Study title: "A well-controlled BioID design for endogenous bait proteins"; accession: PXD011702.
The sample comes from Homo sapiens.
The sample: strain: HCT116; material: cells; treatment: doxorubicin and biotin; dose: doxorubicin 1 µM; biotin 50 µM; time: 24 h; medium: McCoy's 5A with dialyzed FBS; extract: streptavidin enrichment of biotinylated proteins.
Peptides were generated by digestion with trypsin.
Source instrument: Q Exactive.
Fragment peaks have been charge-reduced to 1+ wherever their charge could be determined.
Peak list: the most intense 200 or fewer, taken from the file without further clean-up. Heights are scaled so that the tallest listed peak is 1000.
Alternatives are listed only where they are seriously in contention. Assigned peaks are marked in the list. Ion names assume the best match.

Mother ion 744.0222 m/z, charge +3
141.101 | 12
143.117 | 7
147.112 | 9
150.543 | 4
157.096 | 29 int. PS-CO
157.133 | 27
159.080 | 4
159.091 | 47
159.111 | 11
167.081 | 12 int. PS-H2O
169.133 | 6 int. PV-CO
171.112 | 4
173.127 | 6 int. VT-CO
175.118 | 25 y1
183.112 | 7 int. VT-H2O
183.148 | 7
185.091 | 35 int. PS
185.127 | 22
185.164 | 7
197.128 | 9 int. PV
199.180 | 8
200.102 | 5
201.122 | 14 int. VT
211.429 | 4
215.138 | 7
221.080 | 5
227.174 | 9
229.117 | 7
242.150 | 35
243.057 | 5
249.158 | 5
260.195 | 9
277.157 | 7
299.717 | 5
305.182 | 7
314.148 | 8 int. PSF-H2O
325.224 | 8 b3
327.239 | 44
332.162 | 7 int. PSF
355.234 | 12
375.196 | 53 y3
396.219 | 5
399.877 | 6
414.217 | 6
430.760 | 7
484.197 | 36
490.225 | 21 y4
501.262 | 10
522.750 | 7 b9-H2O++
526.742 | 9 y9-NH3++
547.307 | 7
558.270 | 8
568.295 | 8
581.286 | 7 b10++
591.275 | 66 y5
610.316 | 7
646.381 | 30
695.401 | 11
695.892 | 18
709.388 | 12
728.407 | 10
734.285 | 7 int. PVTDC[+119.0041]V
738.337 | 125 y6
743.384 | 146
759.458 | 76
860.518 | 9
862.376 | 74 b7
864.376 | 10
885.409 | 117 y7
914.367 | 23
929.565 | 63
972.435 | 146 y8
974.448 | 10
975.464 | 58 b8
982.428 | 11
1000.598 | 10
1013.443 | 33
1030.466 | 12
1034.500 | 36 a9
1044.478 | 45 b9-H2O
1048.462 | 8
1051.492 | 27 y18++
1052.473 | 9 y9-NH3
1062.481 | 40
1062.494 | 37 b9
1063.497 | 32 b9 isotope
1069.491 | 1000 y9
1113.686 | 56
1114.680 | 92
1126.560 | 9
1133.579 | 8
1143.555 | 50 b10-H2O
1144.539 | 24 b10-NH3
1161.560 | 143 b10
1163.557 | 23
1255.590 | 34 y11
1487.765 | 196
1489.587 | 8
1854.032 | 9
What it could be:
#1 KPVTDC[+119.0041]VISVPSFFTDAER | moderate, 80%
Measured neutral mass: 2229.045 Da